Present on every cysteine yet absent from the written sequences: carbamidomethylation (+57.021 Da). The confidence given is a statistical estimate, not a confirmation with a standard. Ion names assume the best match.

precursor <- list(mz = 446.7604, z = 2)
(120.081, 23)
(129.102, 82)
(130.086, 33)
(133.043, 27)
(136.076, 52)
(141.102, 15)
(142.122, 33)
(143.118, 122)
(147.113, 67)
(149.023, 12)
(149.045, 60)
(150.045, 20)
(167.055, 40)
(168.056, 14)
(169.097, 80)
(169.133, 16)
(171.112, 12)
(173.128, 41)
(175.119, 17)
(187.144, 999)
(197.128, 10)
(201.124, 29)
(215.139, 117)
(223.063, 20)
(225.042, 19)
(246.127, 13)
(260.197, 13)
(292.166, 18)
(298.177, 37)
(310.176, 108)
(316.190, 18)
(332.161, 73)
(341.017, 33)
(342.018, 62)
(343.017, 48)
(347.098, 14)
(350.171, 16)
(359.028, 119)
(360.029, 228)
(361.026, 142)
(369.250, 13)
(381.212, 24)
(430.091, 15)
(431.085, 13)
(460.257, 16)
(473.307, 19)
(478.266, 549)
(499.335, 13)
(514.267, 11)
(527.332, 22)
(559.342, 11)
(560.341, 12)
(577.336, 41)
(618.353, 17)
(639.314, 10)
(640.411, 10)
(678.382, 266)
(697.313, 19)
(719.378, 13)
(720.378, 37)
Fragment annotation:
ion	m/z
a(2)	187.144
y(4)	478.266
y(6)	678.382
b(2)	215.139
y(2)	310.176
y(1)-H2O	129.102
internal-PA	169.097
internal-PAY	332.161
y(1)	147.113
imm Y	136.076
internal-TV-CO	173.128
y(5)	577.336
b(3)-H2O	298.177
y(1)-NH3	130.086
internal-TV	201.124
y(3)	381.212
y(2)-H2O	292.166
b(3)	316.190
y(4)-H2O	460.257
internal-PA-CO	141.102
b(2)-H2O	197.128
Proposed peptide: TITVPAYK
P(correct): 99%
Elemental formula: C42H69N9O12
Mass error: -0.4 ppm
Share of listed intensity explained: 66%
Bonds covered: 6 of 7
Stretches of unproven order: T1-I2

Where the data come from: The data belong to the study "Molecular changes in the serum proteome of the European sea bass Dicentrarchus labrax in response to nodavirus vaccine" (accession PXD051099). The sample originates from Dicentrarchus labrax. Recorded for this sample: material: blood serum. Digestion: trypsin. MS/MS acquired on Orbitrap Exploris 480.